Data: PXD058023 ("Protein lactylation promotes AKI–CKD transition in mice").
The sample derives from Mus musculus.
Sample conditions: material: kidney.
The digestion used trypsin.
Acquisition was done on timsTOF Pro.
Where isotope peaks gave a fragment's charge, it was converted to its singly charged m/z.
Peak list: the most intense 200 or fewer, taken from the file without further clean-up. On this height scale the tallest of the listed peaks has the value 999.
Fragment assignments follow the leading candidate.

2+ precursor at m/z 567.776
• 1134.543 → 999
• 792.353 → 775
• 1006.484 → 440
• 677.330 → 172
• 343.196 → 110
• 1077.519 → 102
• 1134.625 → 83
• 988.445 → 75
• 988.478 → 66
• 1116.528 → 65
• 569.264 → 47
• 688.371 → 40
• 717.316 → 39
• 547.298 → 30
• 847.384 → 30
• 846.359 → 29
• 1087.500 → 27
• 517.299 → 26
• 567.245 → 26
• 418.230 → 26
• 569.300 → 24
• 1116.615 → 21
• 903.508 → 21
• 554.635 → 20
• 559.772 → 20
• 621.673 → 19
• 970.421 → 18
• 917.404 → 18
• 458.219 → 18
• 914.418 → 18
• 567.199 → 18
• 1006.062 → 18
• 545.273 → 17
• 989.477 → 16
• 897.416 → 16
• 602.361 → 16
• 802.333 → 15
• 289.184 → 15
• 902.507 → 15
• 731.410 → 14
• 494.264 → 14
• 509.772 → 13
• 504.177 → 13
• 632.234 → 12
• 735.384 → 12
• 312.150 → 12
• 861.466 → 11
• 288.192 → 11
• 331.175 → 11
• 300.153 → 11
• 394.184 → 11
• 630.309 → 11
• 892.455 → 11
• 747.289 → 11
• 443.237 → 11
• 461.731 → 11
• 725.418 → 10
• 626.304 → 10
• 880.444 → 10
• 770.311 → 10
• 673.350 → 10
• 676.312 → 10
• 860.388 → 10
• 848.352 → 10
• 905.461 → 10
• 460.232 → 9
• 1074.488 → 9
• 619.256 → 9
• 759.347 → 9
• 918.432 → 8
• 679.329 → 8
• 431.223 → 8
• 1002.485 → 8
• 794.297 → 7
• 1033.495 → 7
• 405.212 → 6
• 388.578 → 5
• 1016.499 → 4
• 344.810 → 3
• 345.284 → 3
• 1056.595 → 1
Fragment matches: 289.184 = y3, 300.153 = int VEA, 343.196 = b3, 418.230 = y4, 458.219 = b4, 504.177 = int DC(cam)VE, 517.299 = y5, 677.330 = y6, 717.316 = b6, 792.353 = y7, 846.359 = b7, 917.404 = b8, 970.421 = b9-18, 988.445 = b9, 988.478 = y8-18, 989.477 = y8-18 iso1, 1006.484 = y8, 1077.519 = y9, 1134.543 = p
Best hit: GAK(hib)DC(cam)VEAAK
Conf.: 90%
Calculated monoisotopic mass: 1133.5387 Da
Protein match: Vigilin (Hdlbp, Q8VDJ3)
Location: 851-860
Measured neutral mass: 1133.537 Da
Stretches of unproven order: none